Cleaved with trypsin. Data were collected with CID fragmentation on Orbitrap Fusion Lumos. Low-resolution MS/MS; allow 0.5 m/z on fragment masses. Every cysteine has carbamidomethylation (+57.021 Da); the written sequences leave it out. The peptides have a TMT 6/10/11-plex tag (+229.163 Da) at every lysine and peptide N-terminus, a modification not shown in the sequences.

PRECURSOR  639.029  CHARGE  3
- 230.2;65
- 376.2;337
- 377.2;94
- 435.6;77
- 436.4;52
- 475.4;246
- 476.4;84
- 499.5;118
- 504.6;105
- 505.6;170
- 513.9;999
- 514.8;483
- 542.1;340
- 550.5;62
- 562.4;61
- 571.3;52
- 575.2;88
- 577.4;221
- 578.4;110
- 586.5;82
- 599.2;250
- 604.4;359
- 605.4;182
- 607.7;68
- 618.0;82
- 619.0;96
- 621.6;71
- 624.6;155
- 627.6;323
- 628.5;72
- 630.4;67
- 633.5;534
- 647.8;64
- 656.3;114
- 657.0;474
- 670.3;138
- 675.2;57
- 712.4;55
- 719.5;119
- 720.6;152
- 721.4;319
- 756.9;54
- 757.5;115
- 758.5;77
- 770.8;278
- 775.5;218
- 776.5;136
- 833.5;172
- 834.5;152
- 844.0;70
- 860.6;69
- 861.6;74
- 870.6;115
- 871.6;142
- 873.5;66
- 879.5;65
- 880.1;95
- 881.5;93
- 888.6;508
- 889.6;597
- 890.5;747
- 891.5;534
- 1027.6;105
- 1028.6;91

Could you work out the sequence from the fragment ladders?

The uncharged mass of the precursor at m/z 639.029 (3+) is 1914.065 Da.

With water plus a proton (19.018) as the starting point, the y ladder from the C-terminus reads:
y1 376.2: +357.2 = K(+229.16)
y2 475.4: +99.2 = V
y3 604.4: +129.0 = E
y4 719.5: +115.1 = D
y5 833.5: +114.0 = N
y6 890.5: +57.0 = G
y7 1027.6: +137.1 = H
MH+ - last y ion: 887.5 = residues left unassigned

b series, N-terminal end first, starting from the mass of a proton (1.007):
b? 577.4: +576.4 = residues left unassigned
b? 775.5: +198.1 = a gap that may be P + T, or V + V (this step gives no order)
b? 888.6: +113.1 = L/I

That gives (576.4 Da)(198.1 Da)LHGNDEVK; these steps do not settle the rest. Leu and Ile weigh the same, so both are written L.

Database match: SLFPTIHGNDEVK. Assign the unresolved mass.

576.4 Da is [TMT6plex]-SLF, whose residues add up to 576.347.
198.1 Da is PT, whose residues add up to 198.100.
The whole peptide comes to 1914.062 Da, against 1914.065 measured.

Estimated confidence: almost certain, 99%
Fragment ions: 376.2 y1 | 377.2 y1 isotope | 475.4 y2 | 476.4 y2 isotope | 542.1 b8++ | 577.4 b3 | 578.4 b3 isotope | 586.5 y3-H2O | 599.2 b9++ | 604.4 y3 | 605.4 y3 isotope | 621.6 y9++ | 656.3 b10++ | 670.3 y10++ | 719.5 y4 | 757.5 b5-H2O | 770.8 b12++ | 775.5 b5 | 776.5 b5 isotope | 833.5 y5 | 873.5 y6-NH3 | 888.6 b6 | 890.5 y6 | 891.5 y6 isotope | 1027.6 y7